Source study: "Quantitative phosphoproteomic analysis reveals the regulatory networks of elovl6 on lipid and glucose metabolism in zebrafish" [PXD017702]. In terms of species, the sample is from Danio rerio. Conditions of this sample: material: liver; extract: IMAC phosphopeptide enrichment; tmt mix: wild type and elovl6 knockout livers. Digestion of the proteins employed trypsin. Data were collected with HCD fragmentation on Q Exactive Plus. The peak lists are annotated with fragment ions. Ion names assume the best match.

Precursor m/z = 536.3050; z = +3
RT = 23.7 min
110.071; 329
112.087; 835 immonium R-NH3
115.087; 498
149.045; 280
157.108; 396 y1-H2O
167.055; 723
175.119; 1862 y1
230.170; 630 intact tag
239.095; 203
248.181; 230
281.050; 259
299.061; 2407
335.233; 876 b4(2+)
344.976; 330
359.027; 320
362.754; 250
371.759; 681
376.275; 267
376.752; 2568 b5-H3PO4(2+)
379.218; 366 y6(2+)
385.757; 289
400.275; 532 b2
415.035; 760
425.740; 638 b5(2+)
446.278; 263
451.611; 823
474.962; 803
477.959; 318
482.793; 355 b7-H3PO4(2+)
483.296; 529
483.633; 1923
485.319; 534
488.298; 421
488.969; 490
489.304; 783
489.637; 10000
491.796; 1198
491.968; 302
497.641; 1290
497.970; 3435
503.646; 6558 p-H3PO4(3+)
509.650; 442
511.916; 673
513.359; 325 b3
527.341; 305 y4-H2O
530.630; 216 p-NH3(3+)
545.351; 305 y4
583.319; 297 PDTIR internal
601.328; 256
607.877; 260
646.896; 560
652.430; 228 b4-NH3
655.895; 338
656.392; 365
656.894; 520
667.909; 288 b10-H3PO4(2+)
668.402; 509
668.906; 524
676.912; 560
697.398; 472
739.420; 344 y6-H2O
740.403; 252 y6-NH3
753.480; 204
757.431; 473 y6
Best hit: (tmt)-GILRT(ph)PDTIRR
Conf.: firm
Elemental formula: C63[13C]4H121N21[15N]O21P; Theoretical neutral mass: 1605.8919 Da; Matched intensity: 34%; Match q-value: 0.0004; Order not fixed by the main ion series: G1-I2, P6-D7, T8-R10